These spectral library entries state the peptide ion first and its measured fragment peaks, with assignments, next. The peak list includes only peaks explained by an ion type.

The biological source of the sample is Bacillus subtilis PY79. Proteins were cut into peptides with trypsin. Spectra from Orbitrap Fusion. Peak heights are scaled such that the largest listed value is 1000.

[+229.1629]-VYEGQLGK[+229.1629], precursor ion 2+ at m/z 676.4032
230.1707  1000 "tag ion"
1351.8025  827 "p+"
329.2396  382 "b1+"
1023.5692  355 "y7+"
301.2445  331 "a1+"
806.4269  308 "b5+"
433.2984  295 "y2+"
731.4637  251 "y5+"
546.3831  205 "y3+"
621.3463  202 "b3+"
492.3036  184 "b2+"
778.4321  160 "a5+"
860.5065  150 "y6+"
376.2767  144 "y1+"
678.3682  121 "b4+"
919.5113  117 "b6+"
593.3514  79 "a3+"
464.3083  53 "a2+"
891.5163  52 "a6+"
976.5303  50 "b7+"
674.4418  48 "y4+"
136.0759  38 "Y immonium"
Assignment confidence: 99%

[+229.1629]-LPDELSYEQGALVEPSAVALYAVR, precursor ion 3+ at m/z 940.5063
1046.6025  1000 "y10+"
866.4849  724 "b6-H2O+"
884.4958  546 "b6+"
1361.6804  469 "b10+"
136.0758  429 "Y immonium"
684.3788  362 "b4+"
797.4638  353 "b5+"
230.1706  297 "tag ion"
1274.7153  276 "y12+"
343.2551  215 "b1+"
1029.5571  207 "b7-H2O+"
1175.6440  193 "y11+"
555.3362  186 "b3+"
175.1192  135 "y1+"
692.4118  131 "y6+"
1387.7968  100 "y13+"
949.5477  95 "y9+"
315.2601  76 "a1+"
862.5176  73 "y8+"
Assignment confidence: 99%

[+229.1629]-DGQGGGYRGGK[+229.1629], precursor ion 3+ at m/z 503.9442
1509.8201  1000 "p+"
1165.6299  161 "y10+"
230.1704  148 "tag ion"
490.3195  110 "y3+"
701.3435  77 "b6+"
136.0757  57 "Y immonium"
376.2765  54 "y1+"
849.4865  43 "y6-NH3+"
345.1977  35 "b1+"
629.3945  33 "y4-NH3+"
433.2985  23 "y2+"
530.2773  22 "b3+"
510.7575  22 "b8++"
315.2010  20 "y4-NH3++"
Assignment confidence: 99%

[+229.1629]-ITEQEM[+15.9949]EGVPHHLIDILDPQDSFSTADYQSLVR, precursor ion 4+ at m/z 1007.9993
1139.5718  1000 "y10+"
1910.9873  997 "b15-CH4SO+"
1974.9861  972 "b15+"
765.4279  871 "y6+"
2252.1812  640 "b18-CH4SO+"
1198.6179  632 "b9-CH4SO+"
1262.6173  515 "b9+"
951.4921  506 "y8+"
1052.5404  501 "y9+"
2316.1807  484 "b18+"
880.4556  471 "y7+"
1099.5497  430 "b8-CH4SO+"
341.1469  391 "internal DPQ"
830.4488  383 "b5+"
1569.7917  368 "b12-CH4SO+"
1633.7896  365 "b12+"
713.3761  340 "internal PHHLID"
1605.7944  315 "a12+"
1682.8743  314 "b13-CH4SO+"
1432.7300  310 "b11-CH4SO+"
1286.6406  283 "y11+"
230.1710  279 "tag ion"
1163.5487  279 "b8+"
226.1193  276 "internal PQ"
1746.8737  275 "b13+"
701.4062  268 "b4+"
1496.7308  267 "b11+"
1373.6727  265 "y12+"
175.1195  247 "y1+"
573.3469  240 "b3+"
2088.0684  239 "b16+"
120.0811  208 "F immonium"
235.1198  206 "internal PH"
1795.9579  203 "b14-CH4SO+"
343.2555  195 "b1+"
1042.5293  190 "b7-CH4SO+"
1488.6996  187 "y13+"
Assignment confidence: 99%